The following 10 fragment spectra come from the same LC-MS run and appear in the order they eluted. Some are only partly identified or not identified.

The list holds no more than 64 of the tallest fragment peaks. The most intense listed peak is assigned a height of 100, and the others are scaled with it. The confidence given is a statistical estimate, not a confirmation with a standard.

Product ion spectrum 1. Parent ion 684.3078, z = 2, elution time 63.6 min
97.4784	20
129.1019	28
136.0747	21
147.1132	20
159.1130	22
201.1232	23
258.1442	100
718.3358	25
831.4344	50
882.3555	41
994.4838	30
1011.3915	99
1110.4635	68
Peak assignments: 258.1442 [b3], 882.3555 [y7], 1011.3915 [y8], 1110.4635 [y9]
Hits:
* SGIVEN(deam)DFENRS (0.20)
* SGIVENDFEN(deam)RS (0.15)
The site of the modification is ambiguous.

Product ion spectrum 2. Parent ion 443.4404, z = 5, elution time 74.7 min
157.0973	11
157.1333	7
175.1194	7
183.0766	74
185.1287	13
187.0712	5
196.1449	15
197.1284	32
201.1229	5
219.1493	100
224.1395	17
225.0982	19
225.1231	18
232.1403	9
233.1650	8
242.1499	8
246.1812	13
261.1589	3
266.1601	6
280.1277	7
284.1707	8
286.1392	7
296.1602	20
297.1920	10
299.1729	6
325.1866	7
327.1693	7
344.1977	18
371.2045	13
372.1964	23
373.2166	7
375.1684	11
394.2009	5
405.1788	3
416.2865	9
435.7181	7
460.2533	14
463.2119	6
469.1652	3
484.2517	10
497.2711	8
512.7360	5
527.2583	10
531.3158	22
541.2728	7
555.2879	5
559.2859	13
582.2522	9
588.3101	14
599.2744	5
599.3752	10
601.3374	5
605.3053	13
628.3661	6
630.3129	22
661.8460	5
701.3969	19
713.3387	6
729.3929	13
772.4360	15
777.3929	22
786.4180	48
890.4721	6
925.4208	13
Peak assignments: 266.1601 [y2-H2O], 284.1707 [y2], 325.1866 [b7-NH3^2], 371.2045 [y3], 541.2728 [y5-H2O], 559.2859 [y5], 605.3053 [y16^3], 630.3129 [y6], 777.3929 [y7], 890.4721 [y8]
Hits:
* IGVKPNGENKFHIFASTSHK picked at isotope +2 (0.80)
* IGVKPN(deam)GENKFHIFASTSHK picked at isotope +1 (0.10)
The extra dalton could be deamidation or an isotope peak.

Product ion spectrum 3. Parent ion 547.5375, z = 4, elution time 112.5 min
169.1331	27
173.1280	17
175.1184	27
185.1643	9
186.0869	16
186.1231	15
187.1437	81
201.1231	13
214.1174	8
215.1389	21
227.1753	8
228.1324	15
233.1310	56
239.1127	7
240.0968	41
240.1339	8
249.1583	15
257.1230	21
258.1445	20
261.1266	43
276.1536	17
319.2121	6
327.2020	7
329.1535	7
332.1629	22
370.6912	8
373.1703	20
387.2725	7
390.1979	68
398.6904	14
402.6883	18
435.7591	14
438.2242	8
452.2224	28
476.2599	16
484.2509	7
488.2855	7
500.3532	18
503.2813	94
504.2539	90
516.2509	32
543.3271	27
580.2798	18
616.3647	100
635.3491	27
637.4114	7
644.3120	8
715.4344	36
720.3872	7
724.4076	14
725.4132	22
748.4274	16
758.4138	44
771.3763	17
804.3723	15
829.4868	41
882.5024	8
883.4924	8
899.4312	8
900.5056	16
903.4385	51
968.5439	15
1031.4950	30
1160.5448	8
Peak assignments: nothing assigned
Hits: not identified

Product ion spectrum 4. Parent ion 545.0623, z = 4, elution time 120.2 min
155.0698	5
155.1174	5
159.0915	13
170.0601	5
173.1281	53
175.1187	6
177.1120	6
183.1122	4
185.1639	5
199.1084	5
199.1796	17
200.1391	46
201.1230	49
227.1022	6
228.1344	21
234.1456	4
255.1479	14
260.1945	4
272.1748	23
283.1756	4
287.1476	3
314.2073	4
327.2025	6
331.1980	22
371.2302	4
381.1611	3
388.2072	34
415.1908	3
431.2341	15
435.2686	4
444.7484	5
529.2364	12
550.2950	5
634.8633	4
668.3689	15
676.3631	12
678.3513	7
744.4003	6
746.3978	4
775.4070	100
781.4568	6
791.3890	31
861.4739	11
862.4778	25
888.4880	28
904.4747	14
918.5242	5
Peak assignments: 200.1391 [a2], 228.1344 [b2], 234.1456 [y2], 327.2025 [b3], 331.1980 [y3], 668.3689 [y6], 781.4568 [y7], 918.5242 [y8]
Hits:
* NLVPELKDHVIHLLSHPSK picked at isotope +1 (0.90)
Formula: C99H162N28O27
Calculated mass: 2175.2164 Da
Stretches of unproven order: N1-L2, P4-I11, L14-H16, S18-K19

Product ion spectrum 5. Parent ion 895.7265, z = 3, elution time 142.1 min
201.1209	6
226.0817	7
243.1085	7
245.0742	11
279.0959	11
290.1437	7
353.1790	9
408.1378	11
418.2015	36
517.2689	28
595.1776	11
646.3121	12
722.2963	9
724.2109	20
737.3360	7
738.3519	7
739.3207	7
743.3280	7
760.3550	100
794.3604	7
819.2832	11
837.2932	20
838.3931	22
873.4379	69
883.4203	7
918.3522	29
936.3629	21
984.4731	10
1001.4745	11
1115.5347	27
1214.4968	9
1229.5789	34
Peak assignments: 243.1085 [internal-NQ], 245.0742 [internal-DE], 279.0959 [internal-YD], 290.1437 [y2], 408.1378 [internal-YDE], 418.2015 [y3], 517.2689 [y4], 595.1776 [b5], 646.3121 [y5], 724.2109 [b6], 739.3207 [b7-H3PO4], 743.3280 [y6-NH3], 760.3550 [y6], 819.2832 [b7-H2O], 837.2932 [b7], 838.3931 [b8-H3PO4], 873.4379 [y7], 918.3522 [b8-H2O], 936.3629 [b8], 984.4731 [y8-NH3], 1115.5347 [y9], 1229.5789 [y10]
Hits:
* T(ph)PSNDELVYDELNNQINEVQDR (0.50)
* TPS(ph)NDELVYDELNNQINEVQDR (0.40)
The site of the modification is ambiguous.

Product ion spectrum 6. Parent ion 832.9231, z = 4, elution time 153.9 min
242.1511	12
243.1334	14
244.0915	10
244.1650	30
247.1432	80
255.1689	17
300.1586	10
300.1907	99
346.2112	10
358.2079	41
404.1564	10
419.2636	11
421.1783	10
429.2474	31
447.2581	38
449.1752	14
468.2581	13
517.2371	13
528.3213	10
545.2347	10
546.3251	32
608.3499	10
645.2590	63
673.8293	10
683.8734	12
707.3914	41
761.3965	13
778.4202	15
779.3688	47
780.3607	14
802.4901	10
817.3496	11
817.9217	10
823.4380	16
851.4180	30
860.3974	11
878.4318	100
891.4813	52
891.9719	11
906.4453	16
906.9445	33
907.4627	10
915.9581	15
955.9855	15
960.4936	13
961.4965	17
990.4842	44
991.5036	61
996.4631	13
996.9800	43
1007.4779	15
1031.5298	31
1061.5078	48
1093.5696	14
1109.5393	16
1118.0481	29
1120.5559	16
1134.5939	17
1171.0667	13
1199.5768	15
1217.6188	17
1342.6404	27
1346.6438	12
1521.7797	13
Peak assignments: 242.1511 [internal-LQ], 243.1334 [internal-LE], 244.1650 [y2], 247.1432 [internal-VF], 300.1907 [b3], 346.2112 [internal-VFV], 358.2079 [y3], 419.2636 [a4], 429.2474 [b4-H2O], 447.2581 [b4], 528.3213 [b5-H2O], 546.3251 [b5], 608.3499 [y5], 673.8293 [y11^2], 823.4380 [y7], 851.4180 [y14^2], 906.4453 [y15-H2O^2], 906.9445 [y15-NH3^2], 960.4936 [y8], 961.4965 [y8 iso1], 996.9800 [y16^2], 1031.5298 [y9], 1061.5078 [y17^2], 1093.5696 [b11], 1109.5393 [y18-NH3^2], 1118.0481 [y18^2], 1199.5768 [y19^2], 1217.6188 [y10], 1346.6438 [y11]
Hits:
* SLVFVVGGGNYLEYQNLQEWAHSQLHNPK picked at isotope +1 (0.98)
Formula: C152H223N41O44
Calculated mass: 3326.6473 Da
Stretches of unproven order: S1-V3, V6-N10, Y14-Q15, N16-Q18, S23-Q24, L25-H26, P28-K29

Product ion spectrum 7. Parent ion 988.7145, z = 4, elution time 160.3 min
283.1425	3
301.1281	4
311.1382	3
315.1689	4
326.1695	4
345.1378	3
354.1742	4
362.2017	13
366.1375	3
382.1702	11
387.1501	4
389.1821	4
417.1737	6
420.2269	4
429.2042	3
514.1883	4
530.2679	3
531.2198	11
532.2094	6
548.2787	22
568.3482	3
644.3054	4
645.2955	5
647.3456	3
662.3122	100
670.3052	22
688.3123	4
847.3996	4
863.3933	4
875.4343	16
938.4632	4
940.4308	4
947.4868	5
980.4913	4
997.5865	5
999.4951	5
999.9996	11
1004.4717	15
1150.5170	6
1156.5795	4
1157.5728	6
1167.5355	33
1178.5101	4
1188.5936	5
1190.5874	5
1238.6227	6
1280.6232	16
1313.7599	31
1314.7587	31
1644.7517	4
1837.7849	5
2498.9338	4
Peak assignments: 315.1689 [y5-H2O^2], 326.1695 [b3-H2O], 345.1378 [internal-TEN], 362.2017 [y3], 387.1501 [internal-PSSD], 429.2042 [internal-NLNS], 530.2679 [y4-H2O], 548.2787 [y4], 647.3456 [y5], 670.3052 [b6-H2O], 688.3123 [b6], 875.4343 [y7], 1004.4717 [y8], 1150.5170 [y9-NH3], 1167.5355 [y9], 1280.6232 [y10], 1644.7517 [y13], 1837.7849 [b16]
Hits:
* EITENTPSSDPHDWEVVAANLNSYLYENNVWNTK picked at isotope +2 (0.85)
Formula: C174H253N45O61
Calculated mass: 3948.8079 Da
Stretches of unproven order: E1-T6, P7-V16, V17-L21, N22-Y24, N32-K34

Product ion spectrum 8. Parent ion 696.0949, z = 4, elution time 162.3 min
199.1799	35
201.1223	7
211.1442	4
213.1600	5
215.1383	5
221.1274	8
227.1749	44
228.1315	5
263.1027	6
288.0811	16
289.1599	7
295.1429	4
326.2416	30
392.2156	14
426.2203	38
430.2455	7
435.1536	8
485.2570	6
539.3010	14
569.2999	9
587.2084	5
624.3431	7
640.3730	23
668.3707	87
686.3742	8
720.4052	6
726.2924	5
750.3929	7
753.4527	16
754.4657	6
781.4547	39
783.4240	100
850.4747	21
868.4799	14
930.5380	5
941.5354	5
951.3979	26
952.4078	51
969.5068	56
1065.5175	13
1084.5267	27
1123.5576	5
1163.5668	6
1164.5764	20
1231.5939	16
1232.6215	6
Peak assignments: 201.1223 [internal-TV], 213.1600 [internal-VI], 263.1027 [internal-DF], 289.1599 [y2], 295.1429 [internal-FF], 392.2156 [y6^2], 426.2203 [y3], 485.2570 [y7^2], 539.3010 [y4], 569.2999 [b5], 640.3730 [a6], 668.3707 [b6], 686.3742 [y5], 781.4547 [b7], 783.4240 [y6], 850.4747 [b8-H2O], 868.4799 [b8], 969.5068 [y7], 1084.5267 [y8], 1231.5939 [y9]
Hits:
* DVRPTVISTFNGDFFDWPFIHNR picked at isotope +1 (0.85)
* DVRPTVISTFN(deam)GDFFDWPFIHNR (0.10)
The extra dalton could be deamidation or an isotope peak.
Formula: C130H182N34O35
Calculated mass: 2779.3507 Da
Stretches of unproven order: D1-T5, T9-F14, N22-R23

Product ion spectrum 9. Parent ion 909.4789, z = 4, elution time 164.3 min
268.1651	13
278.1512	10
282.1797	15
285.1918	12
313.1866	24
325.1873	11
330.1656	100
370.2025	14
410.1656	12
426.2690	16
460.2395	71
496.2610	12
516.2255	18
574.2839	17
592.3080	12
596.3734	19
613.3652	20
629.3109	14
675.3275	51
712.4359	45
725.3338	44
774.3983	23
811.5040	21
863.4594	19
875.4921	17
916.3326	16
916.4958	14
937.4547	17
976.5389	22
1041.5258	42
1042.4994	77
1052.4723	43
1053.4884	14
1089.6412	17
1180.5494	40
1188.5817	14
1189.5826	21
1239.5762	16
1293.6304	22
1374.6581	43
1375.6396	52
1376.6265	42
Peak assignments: 282.1797 [internal-PAL], 285.1918 [a4], 313.1866 [b4], 426.2690 [b5], 460.2395 [y4], 574.2839 [y5], 596.3734 [b7], 675.3275 [y6], 774.3983 [y7], 937.4547 [y8], 1052.4723 [y9], 1180.5494 [y10], 1293.6304 [y11]
Hits:
* AGALLGIGISASGVHDGEVEPALLLLQDYVTNPDTK picked at isotope +1 (0.90)
Formula: C161H261N41O54
Calculated mass: 3632.8938 Da
Stretches of unproven order: A1-L4, G6-I7, G8-L25, P33-K36

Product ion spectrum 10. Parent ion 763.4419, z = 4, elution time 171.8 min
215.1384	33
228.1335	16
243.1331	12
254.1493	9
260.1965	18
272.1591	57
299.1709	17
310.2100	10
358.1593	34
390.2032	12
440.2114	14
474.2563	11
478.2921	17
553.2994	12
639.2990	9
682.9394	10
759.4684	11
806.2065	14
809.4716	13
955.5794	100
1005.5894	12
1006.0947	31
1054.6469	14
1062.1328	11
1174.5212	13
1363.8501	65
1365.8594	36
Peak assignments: 215.1384 [internal-LE-CO], 228.1335 [internal-NL], 243.1331 [internal-LE], 254.1493 [b3-H2O], 260.1965 [y2], 272.1591 [b3], 299.1709 [internal-LAN], 310.2100 [internal-PLV], 358.1593 [internal-LED], 390.2032 [internal-IFE], 440.2114 [b5-NH3], 478.2921 [y8^2], 553.2994 [b6-NH3], 955.5794 [y8], 1005.5894 [y17^2], 1006.0947 [y17^2 iso1], 1054.6469 [y9], 1062.1328 [y18^2], 1363.8501 [y12]
Hits:
* SALANLEDIIFEIEKPLVVPVKLEEIK picked at isotope +1 (0.85)
Formula: C142H237N31O42
Calculated mass: 3048.7362 Da
Stretches of unproven order: S1-L3, A4-I9, F11-K15, P16-V18, P20-E25, I26-K27

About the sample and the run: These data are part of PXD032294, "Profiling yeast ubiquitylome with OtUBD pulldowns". The specimen is from Saccharomyces cerevisiae. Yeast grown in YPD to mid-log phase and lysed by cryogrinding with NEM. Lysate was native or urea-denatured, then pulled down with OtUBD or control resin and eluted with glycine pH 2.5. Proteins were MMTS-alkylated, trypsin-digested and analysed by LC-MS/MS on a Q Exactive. Experimental condition: material: whole cell lysate, affinity pulldown eluate; medium: YPD; time: mid-exponential phase. enzyme=trypsin. MS instrument: Q Exactive.